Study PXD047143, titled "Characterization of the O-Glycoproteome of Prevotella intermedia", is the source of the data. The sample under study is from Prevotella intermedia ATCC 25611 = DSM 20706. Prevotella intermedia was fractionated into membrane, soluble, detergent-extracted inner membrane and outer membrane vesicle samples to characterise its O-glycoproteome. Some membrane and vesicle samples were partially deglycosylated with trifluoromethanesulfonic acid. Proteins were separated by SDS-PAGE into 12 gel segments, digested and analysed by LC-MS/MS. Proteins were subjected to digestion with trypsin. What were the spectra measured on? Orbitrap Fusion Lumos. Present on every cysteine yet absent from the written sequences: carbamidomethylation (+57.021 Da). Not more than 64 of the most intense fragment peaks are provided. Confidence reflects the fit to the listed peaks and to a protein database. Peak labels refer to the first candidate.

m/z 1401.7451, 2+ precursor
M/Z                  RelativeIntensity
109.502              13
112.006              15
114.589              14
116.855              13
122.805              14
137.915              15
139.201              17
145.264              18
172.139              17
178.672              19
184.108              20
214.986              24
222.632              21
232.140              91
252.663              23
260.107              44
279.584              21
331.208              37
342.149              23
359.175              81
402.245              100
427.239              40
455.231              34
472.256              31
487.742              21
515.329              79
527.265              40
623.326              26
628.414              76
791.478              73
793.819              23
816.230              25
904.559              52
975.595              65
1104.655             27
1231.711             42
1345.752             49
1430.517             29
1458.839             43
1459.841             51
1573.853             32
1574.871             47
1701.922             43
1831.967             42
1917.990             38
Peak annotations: 232.14 (y2 +GR) | 331.21 (y3 +V) | 402.25 (y4 +A) | 515.33 (y5 +L) | 628.41 (y6 +L) | 791.48 (y7 +Y) | 904.56 (y8 +L) | 975.60 (y9 +A) | 1231.71 (y11 +QQ) | 1345.75 (y12 +N) | 1458.84 (y13 +L) | 1573.85 (y14 +D) | 1701.92 (y15 +Q) | 1917.99 (y17 +SE) | 260.11 (b2 +QM) | 359.18 (b3 +V) | 472.26 (b4 +L) | 342.15 (b3-NH3) | 455.23 (b4-NH3) | 1459.84 (y13 iso1)
Top candidate: QMVLSVLNSEQDLNQQALYLLAVGR
Assignment confidence: high, 99%
Monoisotopic mass: 2801.4746 Da | Matched intensity: 65% | Measured neutral mass: 2801.476 Da